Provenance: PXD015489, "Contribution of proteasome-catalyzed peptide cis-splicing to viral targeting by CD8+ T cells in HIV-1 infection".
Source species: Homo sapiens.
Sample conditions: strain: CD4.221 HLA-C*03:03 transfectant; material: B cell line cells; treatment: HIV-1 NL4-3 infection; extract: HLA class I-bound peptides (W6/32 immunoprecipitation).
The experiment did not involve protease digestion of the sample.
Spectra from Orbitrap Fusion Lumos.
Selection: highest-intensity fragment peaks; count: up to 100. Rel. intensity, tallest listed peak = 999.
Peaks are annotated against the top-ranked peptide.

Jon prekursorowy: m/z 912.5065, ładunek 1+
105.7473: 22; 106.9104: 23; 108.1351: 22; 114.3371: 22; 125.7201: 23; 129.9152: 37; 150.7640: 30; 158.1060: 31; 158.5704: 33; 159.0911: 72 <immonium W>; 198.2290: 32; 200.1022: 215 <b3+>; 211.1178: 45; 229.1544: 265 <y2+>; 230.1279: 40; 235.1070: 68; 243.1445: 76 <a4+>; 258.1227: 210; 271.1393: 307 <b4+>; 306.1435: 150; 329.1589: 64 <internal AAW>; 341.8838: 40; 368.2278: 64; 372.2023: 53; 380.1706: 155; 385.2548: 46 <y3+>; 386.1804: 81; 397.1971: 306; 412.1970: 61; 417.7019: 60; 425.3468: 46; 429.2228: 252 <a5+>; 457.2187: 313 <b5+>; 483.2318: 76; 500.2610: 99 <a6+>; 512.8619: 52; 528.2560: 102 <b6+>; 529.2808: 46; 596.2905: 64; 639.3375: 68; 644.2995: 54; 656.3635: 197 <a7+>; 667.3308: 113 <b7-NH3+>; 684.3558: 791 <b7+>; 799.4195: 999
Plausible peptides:
1) GAAAWARPL: 99%
PTMs: none; Elemental formula: C42H65N13O10; Explained intensity: 49%; Backbone bonds with an ion: 5 of 8; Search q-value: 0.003; From protein: GDP-fucose protein O-fucosyltransferase 1 (POFUT1, Q9H488); Residues: 2-10; Order not fixed by the main ion series: G1-A3, P8-L9